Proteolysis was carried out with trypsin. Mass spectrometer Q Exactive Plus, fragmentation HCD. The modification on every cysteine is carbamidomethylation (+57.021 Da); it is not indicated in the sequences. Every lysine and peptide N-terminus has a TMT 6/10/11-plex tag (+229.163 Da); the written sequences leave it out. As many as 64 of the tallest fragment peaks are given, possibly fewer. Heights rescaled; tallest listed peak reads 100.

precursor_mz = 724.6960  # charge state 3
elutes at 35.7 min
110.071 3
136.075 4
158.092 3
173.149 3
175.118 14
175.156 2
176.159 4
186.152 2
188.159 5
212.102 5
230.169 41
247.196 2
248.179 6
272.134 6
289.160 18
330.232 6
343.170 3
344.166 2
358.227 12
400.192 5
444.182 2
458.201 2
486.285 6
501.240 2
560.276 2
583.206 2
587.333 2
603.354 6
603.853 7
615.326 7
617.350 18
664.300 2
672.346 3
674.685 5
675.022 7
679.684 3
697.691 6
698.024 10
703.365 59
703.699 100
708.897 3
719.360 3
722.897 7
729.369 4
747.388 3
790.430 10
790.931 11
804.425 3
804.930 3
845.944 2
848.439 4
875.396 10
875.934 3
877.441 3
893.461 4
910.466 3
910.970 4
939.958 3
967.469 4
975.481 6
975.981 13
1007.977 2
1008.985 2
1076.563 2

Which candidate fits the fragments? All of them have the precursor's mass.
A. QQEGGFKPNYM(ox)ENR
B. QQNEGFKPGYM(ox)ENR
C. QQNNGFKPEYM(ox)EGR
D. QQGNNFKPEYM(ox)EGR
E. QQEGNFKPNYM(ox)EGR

QQEGGFKPNYM(ox)ENR (A).

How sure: near certain
What each peak is: imm Y (136.075), y1-NH3 (158.092), y1 (175.118), tag ion (230.169), y2-NH3 (272.134), y2 (289.160), a1 (330.232), b1 (358.227), y3-H2O (400.192), b2 (486.285), y4-CH4SO (501.240), a3 (587.333), b3 (615.326), b7^2 (617.350), y5-CH4SO (664.300), b4 (672.346), precursor-CH4SO^3 (703.365), precursor-CH4SO^3+i (703.699), b9^2 (722.897), b5 (729.369), b10^2 (804.425), b10^2+i (804.930), y7-CH4SO (875.396)